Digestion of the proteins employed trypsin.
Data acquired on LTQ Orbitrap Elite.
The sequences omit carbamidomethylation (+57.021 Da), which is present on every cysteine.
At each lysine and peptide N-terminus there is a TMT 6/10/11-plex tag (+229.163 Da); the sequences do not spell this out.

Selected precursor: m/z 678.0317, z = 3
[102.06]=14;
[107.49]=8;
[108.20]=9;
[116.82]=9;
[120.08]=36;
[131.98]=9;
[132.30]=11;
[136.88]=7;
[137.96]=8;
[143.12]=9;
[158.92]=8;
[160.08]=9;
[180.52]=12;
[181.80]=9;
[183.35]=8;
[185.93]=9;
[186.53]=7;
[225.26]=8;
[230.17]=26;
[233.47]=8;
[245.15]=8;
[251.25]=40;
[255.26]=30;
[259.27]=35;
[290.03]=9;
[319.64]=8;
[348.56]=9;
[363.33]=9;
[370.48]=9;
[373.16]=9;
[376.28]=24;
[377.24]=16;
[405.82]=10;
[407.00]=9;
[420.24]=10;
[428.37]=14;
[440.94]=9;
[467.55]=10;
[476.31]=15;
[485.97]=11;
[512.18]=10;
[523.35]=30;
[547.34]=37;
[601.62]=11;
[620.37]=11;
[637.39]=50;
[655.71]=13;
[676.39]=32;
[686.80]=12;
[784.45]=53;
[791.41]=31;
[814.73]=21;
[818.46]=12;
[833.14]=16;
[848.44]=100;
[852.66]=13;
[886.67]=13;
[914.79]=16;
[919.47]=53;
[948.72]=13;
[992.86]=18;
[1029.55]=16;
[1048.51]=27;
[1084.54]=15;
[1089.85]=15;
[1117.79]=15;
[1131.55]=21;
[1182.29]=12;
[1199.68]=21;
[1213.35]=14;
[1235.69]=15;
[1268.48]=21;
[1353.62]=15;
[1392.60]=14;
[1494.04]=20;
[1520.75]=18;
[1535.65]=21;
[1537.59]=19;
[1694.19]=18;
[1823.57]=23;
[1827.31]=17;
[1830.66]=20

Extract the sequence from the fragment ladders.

Precursor m/z 678.0317, charge 3+, neutral mass 2031.073 Da.

y ions read from the C-terminal end; the starting point is water plus a proton (19.018):
y1 376.28: +357.26 = K(+229.16)
y2 523.35: +147.07 = F
y3 637.39: +114.04 = N
y4 784.45: +147.06 = F
Step from the final y ion to the whole peptide (MH+): 1247.63 = an unassigned stretch

b ions in order from the N-terminus, measured from a proton (1.007):
b1 377.24: +376.23 = F with the terminal +229.16
b2 476.31: +99.07 = V
b3 547.34: +71.03 = A
b4 676.39: +129.05 = E
b5 791.41: +115.02 = D
b6 848.44: +57.03 = G
b7 919.47: +71.03 = A
b8 1048.51: +129.04 = E

From b 1048.51, y 784.45 and the neutral mass: 200.13 = tentatively L/I + S, or T + V, order unknown

From these steps alone: FVAEDGAE<200.13>FNFK.

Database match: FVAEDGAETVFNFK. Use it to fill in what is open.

Gap 200.13 -> TV (200.116)
Peptide mass: 2031.072 Da (calculated).

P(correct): 99%
Fragment ions: 376.28 y1+ | 523.35 y2+ | 637.39 y3+ | 784.45 y4+ | 377.24 b1+ | 476.31 b2+ | 547.34 b3+ | 676.39 b4+ | 791.41 b5+ | 848.44 b6+ | 919.47 b7+ | 1048.51 b8+ | 620.37 y3-NH3+ | 1131.55 b9-H2O+ | 102.06 imm(E) | 120.08 imm(F) | 230.17 tag ion